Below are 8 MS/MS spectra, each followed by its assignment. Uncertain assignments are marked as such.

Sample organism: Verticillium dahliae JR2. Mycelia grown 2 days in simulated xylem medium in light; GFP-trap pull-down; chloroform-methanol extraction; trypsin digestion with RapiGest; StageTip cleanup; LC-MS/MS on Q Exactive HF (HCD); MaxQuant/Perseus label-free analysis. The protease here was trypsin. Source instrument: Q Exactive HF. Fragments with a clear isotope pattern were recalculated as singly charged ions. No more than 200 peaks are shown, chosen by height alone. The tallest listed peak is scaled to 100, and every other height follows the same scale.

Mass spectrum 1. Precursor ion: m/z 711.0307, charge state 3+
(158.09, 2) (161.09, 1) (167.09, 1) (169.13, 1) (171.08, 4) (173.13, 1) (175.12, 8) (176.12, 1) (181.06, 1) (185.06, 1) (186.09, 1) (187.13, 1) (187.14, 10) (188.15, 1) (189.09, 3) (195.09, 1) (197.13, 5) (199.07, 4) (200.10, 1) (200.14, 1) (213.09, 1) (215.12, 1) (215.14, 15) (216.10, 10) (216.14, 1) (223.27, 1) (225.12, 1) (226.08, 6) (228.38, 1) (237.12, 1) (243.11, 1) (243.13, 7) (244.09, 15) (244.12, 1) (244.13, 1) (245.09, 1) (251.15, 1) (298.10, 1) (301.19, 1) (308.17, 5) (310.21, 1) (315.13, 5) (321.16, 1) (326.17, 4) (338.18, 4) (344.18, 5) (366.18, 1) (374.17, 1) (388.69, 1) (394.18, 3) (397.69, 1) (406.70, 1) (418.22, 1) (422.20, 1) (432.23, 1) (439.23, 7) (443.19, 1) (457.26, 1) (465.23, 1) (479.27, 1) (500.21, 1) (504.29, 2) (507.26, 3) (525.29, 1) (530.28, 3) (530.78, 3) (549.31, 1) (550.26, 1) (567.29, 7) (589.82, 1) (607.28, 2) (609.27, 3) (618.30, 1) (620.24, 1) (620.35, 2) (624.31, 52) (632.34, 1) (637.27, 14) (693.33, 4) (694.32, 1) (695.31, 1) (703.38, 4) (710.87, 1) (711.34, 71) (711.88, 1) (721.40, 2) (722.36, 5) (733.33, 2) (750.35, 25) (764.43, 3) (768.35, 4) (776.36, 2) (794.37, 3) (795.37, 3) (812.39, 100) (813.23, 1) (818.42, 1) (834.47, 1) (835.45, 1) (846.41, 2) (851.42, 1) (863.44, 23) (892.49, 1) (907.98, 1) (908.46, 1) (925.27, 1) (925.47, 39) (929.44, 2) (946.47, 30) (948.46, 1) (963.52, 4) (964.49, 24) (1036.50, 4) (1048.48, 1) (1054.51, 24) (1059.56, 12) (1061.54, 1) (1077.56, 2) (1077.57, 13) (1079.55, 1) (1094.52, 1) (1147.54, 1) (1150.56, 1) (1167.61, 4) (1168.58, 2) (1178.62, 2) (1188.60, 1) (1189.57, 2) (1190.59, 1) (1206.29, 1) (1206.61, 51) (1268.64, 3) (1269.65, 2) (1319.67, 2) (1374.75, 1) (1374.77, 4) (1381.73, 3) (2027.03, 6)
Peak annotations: 175.12 (y1 +R), 338.18 (y2 +Y), 439.23 (y3 +T), 567.29 (y4 +Q), 624.31 (y5 +G), 812.39 (y7 +TS), 406.70 (y7^2), 925.47 (y8 +I), 1054.51 (y9 +E), 1167.61 (y10 +L), 1268.64 (y11 +T), 1381.73 (y12 +I), 244.09 (b2 +NE), 315.13 (b3 +A), 443.19 (b4 +Q), 500.21 (b5 +G), 637.27 (b6 +H), 750.35 (b7 +I), 863.44 (b8 +I), 432.23 (b8^2), 964.49 (b9 +T), 1077.57 (b10 +L), 1206.61 (b11 +E), 158.09 (y1-NH3), 321.16 (y2-NH3), 422.20 (y3-NH3), 550.26 (y4-NH3), 607.28 (y5-NH3), 693.33 (y6-H2O), 694.32 (y6-NH3), 794.37 (y7-H2O), 795.37 (y7-NH3), 397.69 (y7-H2O^2), 1036.50 (y9-H2O), 1150.56 (y10-NH3), 226.08 (b2-H2O), 298.10 (b3-NH3), 620.24 (b6-NH3), 733.33 (b7-NH3), 846.41 (b8-NH3), 946.47 (b9-H2O), 1059.56 (b10-H2O), 530.28 (b10-H2O^2), 530.78 (b10-NH3^2), 1188.60 (b11-H2O), 1189.57 (b11-NH3), 216.10 (a2), 609.27 (a6), 722.36 (a7), 1178.62 (a11), 161.09 (internal TS-CO), 167.09 (internal GH-CO), 171.08 (internal TS-H2O), 186.09 (internal QG), 187.14 (internal IT-CO), 189.09 (internal TS), 195.09 (internal GH), 197.13 (internal IT-H2O), 200.10 (internal AQ), 215.14 (internal IT), 225.12 (internal LE-H2O), 243.13 (internal LE), 251.15 (internal HI), 308.17 (internal GHI), 326.17 (internal TLE-H2O), 344.18 (internal TLE), 374.17 (internal TSGQ), 394.18 (internal AQGH), 457.26 (internal ITLE), 176.12 (y1 M+1), 188.15 (internal IT-CO M+1), 216.14 (internal IT M+1), 245.09 (b2 M+1)
Ranked matches:
1. NEAQGHIITLEITSGQTYR: 0.99
Formula: C91H147N27O32; Monoisotopic mass: 2130.0705 Da; Matched intensity: 79%; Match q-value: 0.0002; Protein's organism: Verticillium dahliae; Peptide ends: one end was not made by the enzyme

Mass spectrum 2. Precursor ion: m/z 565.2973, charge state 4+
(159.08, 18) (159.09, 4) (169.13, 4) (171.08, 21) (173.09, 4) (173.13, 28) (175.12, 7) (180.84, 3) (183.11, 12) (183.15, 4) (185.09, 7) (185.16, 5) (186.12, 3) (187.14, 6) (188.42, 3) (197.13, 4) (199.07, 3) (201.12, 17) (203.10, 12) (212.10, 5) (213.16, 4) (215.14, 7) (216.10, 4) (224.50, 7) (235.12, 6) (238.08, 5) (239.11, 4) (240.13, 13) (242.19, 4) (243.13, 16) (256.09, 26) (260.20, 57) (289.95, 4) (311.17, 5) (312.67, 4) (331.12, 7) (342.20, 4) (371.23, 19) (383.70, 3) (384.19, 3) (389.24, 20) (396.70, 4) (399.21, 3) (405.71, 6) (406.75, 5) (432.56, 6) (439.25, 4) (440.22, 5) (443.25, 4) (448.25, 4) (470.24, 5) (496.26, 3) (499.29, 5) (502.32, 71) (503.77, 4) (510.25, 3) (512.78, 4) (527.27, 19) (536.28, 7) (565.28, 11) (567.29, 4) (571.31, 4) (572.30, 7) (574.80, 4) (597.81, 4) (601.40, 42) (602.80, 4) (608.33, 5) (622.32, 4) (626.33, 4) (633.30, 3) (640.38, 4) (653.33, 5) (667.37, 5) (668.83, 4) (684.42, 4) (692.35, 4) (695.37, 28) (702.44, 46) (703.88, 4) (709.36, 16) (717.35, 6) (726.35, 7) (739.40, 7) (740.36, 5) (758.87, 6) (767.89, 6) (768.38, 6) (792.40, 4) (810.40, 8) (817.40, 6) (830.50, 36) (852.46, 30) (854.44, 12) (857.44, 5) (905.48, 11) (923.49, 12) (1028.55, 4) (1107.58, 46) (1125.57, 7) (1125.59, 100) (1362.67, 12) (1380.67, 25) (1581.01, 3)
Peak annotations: nothing assigned
Ranked matches: no confident match

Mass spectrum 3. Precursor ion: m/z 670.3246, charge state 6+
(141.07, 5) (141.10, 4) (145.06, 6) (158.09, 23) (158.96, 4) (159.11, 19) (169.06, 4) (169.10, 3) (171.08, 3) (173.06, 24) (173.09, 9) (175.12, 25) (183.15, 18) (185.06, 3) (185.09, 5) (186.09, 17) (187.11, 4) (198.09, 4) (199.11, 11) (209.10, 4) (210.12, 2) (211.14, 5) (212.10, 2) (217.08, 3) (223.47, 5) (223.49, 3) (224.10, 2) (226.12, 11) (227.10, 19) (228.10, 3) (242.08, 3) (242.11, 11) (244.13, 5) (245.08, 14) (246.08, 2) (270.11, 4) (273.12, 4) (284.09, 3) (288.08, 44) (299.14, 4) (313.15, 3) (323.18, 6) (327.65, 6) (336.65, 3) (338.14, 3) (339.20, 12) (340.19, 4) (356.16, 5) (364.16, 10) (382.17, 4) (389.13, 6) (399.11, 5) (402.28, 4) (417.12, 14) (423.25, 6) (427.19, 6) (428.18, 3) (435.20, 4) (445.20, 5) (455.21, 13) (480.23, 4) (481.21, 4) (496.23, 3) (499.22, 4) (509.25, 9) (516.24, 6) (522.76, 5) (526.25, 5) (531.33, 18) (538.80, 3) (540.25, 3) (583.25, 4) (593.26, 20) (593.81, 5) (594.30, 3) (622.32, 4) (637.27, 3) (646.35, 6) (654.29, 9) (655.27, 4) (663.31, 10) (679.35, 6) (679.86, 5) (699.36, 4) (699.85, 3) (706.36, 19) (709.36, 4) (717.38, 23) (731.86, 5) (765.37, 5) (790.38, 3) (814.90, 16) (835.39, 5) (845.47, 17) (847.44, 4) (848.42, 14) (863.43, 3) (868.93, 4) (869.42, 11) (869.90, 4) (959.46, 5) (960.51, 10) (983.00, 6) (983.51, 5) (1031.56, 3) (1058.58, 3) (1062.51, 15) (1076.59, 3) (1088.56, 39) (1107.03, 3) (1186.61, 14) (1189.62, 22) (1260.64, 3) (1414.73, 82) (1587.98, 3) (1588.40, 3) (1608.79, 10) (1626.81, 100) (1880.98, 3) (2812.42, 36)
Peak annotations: 175.12 (y1 +R), 402.28 (y3 +VK), 531.33 (y4 +E), 646.35 (y5 +D), 717.38 (y6 +A), 845.47 (y7 +K), 423.25 (y7^2), 960.51 (y8 +D), 1031.56 (y9 +A), 1088.56 (y10 +G), 1189.62 (y11 +T), 1260.64 (y12 +A), 679.35 (y13^2 +P), 1414.73 (y14 +G), 765.37 (y15^2 +D), 1626.81 (y16 +P), 983.00 (y19^2 +PIQ), 2812.42 (y27), 186.09 (b2 +NA), 273.12 (b3 +S), 445.20 (b5 +TA), 516.24 (b6 +A), 622.32 (y12-NH3^2), 699.36 (y14-NH3^2), 1608.79 (y16-H2O), 868.93 (y17-H2O^2), 869.42 (y17-NH3^2), 169.06 (b2-NH3), 356.16 (b4-H2O), 427.19 (b5-H2O), 428.18 (b5-NH3), 499.22 (b6-NH3), 158.09 (a2), 141.10 (internal PA-CO), 145.06 (internal N(deam)G-CO), 159.11 (internal SV-CO), 169.10 (internal PA), 173.06 (internal N(deam)G), 173.09 (internal TA), 183.15 (internal PI-CO), 187.11 (internal SV), 199.11 (internal EP-CO), 209.10 (internal AH), 211.14 (internal PI), 217.08 (internal DE-CO), 226.12 (internal QP), 227.10 (internal EP), 244.13 (internal DK), 245.08 (internal DE), 270.11 (internal PDG), 288.08 (internal N(deam)GD), 323.18 (internal HGK), 339.20 (internal PIQ), 417.12 (internal N(deam)GDE), 455.21 (internal PELD), 526.25 (internal PELDA), 663.31 (internal PELDAH), 246.08 (internal DE M+1)
Ranked matches:
1. NASTAASSVN(deam)GDEPELDAHGKPIQPDGPATGADKADEVKR: 0.85
2. another sequence or form: 0.15
Formula: C166H266N50O66; Monoisotopic mass: 4015.8995 Da; Matched intensity: 70%; Protein's organism: Verticillium dahliae

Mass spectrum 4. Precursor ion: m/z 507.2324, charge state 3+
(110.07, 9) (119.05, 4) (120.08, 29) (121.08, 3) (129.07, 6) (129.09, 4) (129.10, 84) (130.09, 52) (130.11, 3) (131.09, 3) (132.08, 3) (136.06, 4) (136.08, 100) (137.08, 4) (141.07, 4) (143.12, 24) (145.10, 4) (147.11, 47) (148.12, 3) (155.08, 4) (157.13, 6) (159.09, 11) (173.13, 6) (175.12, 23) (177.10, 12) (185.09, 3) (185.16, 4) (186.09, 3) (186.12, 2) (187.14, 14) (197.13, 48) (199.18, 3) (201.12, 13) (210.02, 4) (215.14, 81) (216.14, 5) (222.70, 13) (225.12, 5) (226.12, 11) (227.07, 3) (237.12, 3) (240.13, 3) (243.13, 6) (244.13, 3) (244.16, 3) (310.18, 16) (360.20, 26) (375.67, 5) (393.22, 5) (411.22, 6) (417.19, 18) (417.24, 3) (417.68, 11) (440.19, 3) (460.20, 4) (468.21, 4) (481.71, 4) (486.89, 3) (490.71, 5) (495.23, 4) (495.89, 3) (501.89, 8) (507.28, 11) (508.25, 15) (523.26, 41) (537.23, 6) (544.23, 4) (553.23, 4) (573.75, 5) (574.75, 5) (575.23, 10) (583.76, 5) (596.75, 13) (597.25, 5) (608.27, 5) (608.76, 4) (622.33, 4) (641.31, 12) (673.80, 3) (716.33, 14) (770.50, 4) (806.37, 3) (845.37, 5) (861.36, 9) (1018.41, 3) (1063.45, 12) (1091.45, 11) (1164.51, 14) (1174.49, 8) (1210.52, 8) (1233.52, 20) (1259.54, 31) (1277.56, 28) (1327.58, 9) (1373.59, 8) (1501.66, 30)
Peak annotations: 147.11 (y1 +K), 310.18 (y2 +Y), 411.22 (y3 +T), 641.31 (y5 +TE), 553.23 (y9^2), 1277.56 (y11 +AT), 243.13 (b2 +EL), 1210.52 (b11), 1373.59 (b12 +Y), 129.10 (y1-H2O), 130.09 (y1-NH3), 393.22 (y3-H2O), 544.23 (y9-H2O^2), 1259.54 (y11-H2O), 225.12 (b2-H2O), 861.36 (b8-H2O), 1091.45 (b10-H2O), 215.14 (a2), 136.08 (Imm-Y), 130.11 (y1-H2O M+1), 131.09 (y1-NH3 M+1), 137.08 (Imm-Y M+1), 148.12 (y1 M+1), 216.14 (a2 M+1)
Ranked matches:
1. ELATTVPETETYK plus a calcium ion in place of two protons (+37.947 Da), site not determined: 0.90

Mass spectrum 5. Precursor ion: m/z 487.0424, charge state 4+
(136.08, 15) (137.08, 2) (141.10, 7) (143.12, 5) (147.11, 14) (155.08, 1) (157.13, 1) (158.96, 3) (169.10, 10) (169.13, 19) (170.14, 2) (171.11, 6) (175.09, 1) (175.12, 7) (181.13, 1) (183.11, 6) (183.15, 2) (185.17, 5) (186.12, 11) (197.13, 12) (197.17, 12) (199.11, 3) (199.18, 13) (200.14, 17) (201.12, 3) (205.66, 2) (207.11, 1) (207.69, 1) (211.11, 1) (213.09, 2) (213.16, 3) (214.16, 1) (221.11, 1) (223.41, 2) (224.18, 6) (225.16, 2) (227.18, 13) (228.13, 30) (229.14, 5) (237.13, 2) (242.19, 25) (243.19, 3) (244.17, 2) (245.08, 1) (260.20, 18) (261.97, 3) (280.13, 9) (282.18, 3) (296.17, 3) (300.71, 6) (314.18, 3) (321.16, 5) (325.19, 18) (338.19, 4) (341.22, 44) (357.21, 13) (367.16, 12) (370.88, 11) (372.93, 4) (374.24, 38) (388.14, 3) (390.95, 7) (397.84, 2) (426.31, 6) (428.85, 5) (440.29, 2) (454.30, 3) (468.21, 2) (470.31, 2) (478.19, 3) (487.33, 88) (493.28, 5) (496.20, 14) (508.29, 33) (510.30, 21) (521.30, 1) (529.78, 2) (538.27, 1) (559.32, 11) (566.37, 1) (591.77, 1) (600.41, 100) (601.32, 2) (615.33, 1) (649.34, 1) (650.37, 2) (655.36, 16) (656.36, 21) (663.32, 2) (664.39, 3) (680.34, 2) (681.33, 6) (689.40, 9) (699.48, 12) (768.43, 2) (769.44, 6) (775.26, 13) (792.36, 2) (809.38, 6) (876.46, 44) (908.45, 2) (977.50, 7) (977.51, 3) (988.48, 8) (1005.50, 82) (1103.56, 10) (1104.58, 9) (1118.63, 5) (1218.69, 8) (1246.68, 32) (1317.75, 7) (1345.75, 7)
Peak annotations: 147.11 (y1 +K), 260.20 (y2 +I), 374.24 (y3 +N), 244.17 (y4^2 +I), 600.41 (y5 +L), 300.71 (y5^2), 699.48 (y6 +V), 186.12 (b1 +(cam)-K), 559.32 (b10^2), 1246.68 (b11 +E), 1345.75 (b12 +V), 242.19 (y2-H2O), 357.21 (y3-NH3), 282.18 (b2-NH3), 141.10 (b2-H2O^2), 615.33 (b11-NH3^2), 1218.69 (a11), 1317.75 (a12), 325.19 (internal PVQ), 341.22 (internal LIN), 367.16 (internal PGPD), 440.29 (internal VLIN), 496.20 (internal PGPDE), 243.19 (y2-H2O M+1)
Ranked matches:
1. (cam)-KIPVQKPGPDEVLINIK: 0.70
2. another sequence or form: 0.30

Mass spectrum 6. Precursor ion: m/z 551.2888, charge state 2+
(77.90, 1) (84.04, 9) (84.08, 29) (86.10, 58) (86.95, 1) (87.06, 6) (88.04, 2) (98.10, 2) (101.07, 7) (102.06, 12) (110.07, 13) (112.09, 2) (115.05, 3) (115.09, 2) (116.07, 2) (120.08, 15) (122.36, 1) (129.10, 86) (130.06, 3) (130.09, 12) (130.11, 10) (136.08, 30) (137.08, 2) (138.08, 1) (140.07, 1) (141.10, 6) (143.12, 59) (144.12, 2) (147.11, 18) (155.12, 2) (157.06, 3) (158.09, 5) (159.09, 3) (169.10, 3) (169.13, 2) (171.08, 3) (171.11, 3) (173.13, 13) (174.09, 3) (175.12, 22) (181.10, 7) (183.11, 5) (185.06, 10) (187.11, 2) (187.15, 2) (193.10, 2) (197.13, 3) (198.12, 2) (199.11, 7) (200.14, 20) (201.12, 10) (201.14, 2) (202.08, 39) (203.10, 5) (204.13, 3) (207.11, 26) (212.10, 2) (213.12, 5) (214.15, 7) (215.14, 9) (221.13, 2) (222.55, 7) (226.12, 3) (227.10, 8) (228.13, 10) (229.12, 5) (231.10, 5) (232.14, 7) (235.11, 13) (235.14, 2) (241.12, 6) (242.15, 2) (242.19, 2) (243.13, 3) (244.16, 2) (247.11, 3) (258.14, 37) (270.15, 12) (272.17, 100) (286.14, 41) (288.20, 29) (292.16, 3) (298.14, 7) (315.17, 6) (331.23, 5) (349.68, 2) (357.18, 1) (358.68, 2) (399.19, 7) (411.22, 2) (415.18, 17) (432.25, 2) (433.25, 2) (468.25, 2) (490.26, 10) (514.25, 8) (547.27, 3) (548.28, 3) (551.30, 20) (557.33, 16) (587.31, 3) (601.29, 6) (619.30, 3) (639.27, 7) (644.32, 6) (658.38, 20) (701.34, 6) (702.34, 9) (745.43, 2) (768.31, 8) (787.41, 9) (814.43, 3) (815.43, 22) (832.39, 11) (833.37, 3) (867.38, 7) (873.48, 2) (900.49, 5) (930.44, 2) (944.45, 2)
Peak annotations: 147.11 (y1 +K), 331.23 (y3 +AL), 557.33 (y5 +PE), 658.38 (y6 +T), 202.08 (b2 +SN), 315.17 (b3 +L), 129.10 (y1-H2O), 130.09 (y1-NH3), 242.19 (y2-H2O), 185.06 (b2-NH3), 298.14 (b3-NH3), 174.09 (a2), 84.04 (Imm-E-H2O), 84.08 (Imm-K-NH3), 86.10 (Imm-L/I), 87.06 (Imm-N), 102.06 (Imm-E), 130.11 (y1-H2O M+1)
Ranked matches:
1. SNLETPEALK: 0.70
2. another sequence or form: 0.30

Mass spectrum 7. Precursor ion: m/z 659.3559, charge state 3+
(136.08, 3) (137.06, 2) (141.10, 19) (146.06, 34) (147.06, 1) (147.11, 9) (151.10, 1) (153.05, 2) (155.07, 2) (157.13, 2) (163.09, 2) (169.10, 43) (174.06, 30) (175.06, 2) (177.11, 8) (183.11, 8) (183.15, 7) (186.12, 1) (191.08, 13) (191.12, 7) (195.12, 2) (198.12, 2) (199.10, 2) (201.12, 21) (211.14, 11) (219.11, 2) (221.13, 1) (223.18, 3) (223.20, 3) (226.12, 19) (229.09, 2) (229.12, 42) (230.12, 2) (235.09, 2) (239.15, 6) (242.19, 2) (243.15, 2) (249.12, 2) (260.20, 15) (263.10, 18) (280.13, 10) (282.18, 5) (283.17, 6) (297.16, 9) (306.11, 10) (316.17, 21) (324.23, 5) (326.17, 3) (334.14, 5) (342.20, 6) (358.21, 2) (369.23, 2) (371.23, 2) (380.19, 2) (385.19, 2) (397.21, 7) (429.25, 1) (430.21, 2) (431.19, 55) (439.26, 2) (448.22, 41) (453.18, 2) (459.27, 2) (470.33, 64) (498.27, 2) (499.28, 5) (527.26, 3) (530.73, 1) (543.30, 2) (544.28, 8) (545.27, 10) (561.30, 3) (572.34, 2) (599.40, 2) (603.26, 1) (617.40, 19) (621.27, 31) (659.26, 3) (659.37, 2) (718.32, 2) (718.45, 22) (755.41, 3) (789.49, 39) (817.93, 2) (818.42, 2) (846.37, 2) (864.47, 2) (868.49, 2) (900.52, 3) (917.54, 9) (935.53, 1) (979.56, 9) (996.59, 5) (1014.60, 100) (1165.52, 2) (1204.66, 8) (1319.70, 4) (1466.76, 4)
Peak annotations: 147.11 (y1 +K), 260.20 (y2 +L), 470.33 (y4 +PL), 617.40 (y5 +F), 718.45 (y6 +T), 789.49 (y7 +A), 917.54 (y8 +Q), 1014.60 (y9 +P), 1204.66 (y10 +W(kyn)), 1319.70 (y11 +D), 1466.76 (y12 +F), 817.93 (y14^2 +PA), 229.12 (b2 +LD), 342.20 (b3 +I), 439.26 (b4 +P), 242.19 (y2-H2O), 900.52 (y8-NH3), 996.59 (y9-H2O), 499.28 (y9-NH3^2), 201.12 (a2), 141.10 (internal PA-CO), 169.10 (internal PA), 183.15 (internal IP-CO), 191.12 (internal AF-CO), 198.12 (internal PQ-CO), 211.14 (internal IP), 219.11 (internal AF), 226.12 (internal PQ), 249.12 (internal TF), 263.10 (internal FD), 282.18 (internal IPA), 297.16 (internal PQA), 306.11 (internal DW(kyn)), 316.17 (internal PAF), 324.23 (internal PLL), 326.17 (internal DIP), 334.14 (internal AFD), 358.21 (internal FPL), 397.21 (internal DIPA), 429.25 (internal IPAF), 431.19 (internal PAFD), 448.22 (internal QATF), 453.18 (internal FDW(kyn)), 545.27 (internal PQATF), 621.27 (internal PAFDW(kyn)), 718.32 (internal PAFDW(kyn)P), 230.12 (b2 M+1)
Ranked matches:
1. LDIPAFDW(kyn)PQATFPLLK: 0.90
Formula: C96H142N20O25; Monoisotopic mass: 1975.0455 Da; Matched intensity: 77%; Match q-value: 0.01

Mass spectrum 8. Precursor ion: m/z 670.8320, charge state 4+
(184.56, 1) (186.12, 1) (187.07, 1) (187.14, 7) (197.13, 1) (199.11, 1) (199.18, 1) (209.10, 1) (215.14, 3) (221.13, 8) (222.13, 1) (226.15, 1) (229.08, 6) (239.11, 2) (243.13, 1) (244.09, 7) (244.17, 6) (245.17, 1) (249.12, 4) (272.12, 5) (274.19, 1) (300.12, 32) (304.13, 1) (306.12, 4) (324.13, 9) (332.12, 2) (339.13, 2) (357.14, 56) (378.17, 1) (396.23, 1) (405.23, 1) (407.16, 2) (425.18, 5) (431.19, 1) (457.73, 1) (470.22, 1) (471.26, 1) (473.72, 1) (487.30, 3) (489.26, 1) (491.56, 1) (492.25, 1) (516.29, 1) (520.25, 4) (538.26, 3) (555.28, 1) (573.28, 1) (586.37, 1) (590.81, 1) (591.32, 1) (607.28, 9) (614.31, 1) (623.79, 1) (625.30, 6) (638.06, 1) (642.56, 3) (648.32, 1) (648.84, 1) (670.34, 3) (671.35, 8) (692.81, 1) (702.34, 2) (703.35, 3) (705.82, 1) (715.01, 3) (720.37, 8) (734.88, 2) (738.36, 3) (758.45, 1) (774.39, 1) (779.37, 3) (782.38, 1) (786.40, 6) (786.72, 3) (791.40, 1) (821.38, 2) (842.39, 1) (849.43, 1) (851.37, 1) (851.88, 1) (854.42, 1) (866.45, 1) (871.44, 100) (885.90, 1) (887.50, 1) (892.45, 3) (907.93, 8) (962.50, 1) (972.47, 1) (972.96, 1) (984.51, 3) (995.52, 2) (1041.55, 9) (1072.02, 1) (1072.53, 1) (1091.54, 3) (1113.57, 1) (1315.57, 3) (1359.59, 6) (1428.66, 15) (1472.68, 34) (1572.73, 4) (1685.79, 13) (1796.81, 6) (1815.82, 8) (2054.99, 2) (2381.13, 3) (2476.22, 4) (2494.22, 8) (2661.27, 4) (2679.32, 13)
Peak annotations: 1685.79 (y15), 1072.02 (y19^2), 2494.22 (y22 +HTI), 187.07 (b2 +DA), 324.13 (b3 +H), 425.18 (b4 +T), 538.26 (b5 +I), 625.30 (b6 +S), 995.52 (b9 +LKE), 555.28 (b10^2 +N), 1472.68 (b13 +VPE(k)), 491.56 (b13^3), 2054.99 (b19), 215.14 (y2-H2O), 1796.81 (y16-H2O), 2476.22 (y22-H2O), 306.12 (b3-H2O), 407.16 (b4-H2O), 520.25 (b5-H2O), 607.28 (b6-H2O), 720.37 (b7-H2O), 849.43 (b8-NH3), 489.26 (b9-H2O^2), 1091.54 (b10-H2O), 471.26 (internal KENV)
Ranked matches:
1. DAHTISLKENVPETVTPLAYETTI + a potassium ion in place of a proton (+37.956 Da) (site open): 0.40
2. another sequence or form: 0.60